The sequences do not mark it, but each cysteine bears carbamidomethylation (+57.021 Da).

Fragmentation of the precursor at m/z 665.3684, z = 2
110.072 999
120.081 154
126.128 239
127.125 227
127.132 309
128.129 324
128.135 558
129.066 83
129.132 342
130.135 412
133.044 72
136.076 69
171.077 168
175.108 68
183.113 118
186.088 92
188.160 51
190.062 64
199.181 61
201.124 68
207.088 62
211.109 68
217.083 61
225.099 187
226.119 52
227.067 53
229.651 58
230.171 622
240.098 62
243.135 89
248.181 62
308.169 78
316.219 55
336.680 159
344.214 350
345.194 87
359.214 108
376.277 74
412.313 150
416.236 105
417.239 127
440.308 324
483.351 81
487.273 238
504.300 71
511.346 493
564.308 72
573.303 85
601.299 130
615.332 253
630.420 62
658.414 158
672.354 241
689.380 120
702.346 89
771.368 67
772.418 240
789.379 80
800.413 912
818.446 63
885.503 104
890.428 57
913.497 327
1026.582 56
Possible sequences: unidentified

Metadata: The sample was taken from Mus musculus. Sample details: strain: C57BL/6J; material: pancreatic islets.